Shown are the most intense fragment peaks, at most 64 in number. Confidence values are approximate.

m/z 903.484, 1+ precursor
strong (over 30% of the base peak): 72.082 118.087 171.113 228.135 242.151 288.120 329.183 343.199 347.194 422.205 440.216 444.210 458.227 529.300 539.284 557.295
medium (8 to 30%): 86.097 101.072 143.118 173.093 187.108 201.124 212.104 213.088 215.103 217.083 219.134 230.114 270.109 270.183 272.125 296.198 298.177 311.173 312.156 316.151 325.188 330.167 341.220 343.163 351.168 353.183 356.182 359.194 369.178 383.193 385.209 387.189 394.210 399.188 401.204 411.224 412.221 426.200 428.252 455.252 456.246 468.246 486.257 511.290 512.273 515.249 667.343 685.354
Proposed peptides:
1) GLATDVQTV | 99%
PTMs: none; Monoisotopic mass: 902.4709 Da; Intensity explained: 61%; Cleavages seen: 7 of 8; From protein: Proteasome subunit beta type-3 (PSMB3, P49720); Position in protein: 55-63; Observed mass: 902.477 Da; Order not shown by the fragments: G1-L2
Ions assigned: 72.082 = imm V, 86.097 = imm L/I, 101.072 = imm Q, 118.087 = y_1, 143.118 = a_2, 171.113 = b_2, 201.124 = y_2-H2O, 219.134 = y_2, 242.151 = b_3, 270.109 = int ATD-H2O, 288.120 = int ATD, 316.151 = int TDV, 325.188 = b_4-H2O, 329.183 = y_3-H2O, 343.163 = int DVQ, 343.199 = b_4, 347.194 = y_3, 387.189 = int ATDV, 401.204 = int LATD, 428.252 = y_4-H2O, 440.216 = b_5-H2O, 444.210 = int TDVQ, 458.227 = b_5, 529.300 = a_6, 539.284 = b_6-H2O, 557.295 = b_6, 667.343 = b_7-H2O, 685.354 = b_7

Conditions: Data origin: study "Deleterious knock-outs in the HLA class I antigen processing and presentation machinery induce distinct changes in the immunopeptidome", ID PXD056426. Biological source: Homo sapiens. Experimental condition: strain: HAP1; material: cultured cells; extract: HLA class I immunopeptides (W6/32 immunoprecipitation). A protease was not used on the sample before the peptides were measured. For these measurements the instrument was Q Exactive HF and fragmentation was done by HCD.